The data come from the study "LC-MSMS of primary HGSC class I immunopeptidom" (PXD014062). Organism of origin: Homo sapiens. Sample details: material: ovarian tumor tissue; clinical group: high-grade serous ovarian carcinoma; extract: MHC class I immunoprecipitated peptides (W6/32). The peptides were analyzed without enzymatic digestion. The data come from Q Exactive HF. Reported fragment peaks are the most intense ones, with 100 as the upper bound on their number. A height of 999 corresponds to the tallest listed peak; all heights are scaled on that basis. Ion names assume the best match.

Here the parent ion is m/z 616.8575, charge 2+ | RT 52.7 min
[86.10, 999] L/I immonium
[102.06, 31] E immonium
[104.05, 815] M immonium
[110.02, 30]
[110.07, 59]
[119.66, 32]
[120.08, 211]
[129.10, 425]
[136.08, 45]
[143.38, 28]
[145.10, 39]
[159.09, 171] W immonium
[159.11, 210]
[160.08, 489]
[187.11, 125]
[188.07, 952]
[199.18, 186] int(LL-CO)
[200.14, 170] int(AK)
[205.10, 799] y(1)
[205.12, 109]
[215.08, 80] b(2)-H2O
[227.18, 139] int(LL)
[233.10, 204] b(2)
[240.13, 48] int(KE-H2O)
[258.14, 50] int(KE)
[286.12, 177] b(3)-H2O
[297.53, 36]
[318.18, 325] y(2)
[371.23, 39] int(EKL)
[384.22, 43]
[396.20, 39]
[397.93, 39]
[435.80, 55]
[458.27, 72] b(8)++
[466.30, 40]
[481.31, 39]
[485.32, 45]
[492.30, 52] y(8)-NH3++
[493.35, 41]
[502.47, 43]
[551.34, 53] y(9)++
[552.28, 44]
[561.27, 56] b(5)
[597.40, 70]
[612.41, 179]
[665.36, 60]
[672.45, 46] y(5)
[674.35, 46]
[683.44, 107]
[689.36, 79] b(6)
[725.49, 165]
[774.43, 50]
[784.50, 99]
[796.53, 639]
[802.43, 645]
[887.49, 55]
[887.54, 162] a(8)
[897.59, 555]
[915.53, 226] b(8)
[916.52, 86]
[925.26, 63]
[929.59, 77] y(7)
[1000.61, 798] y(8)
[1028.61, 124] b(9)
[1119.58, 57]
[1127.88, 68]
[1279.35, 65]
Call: MTAKEKLLLW - confident
Calculated mass: 1231.6999 Da
Precursor error: +0.5 ppm
Bond coverage: 7 of 9
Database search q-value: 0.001
From protein: Plectin (PLEC, Q15149)
Position in protein: 295-304
Observed mass: 1231.700 Da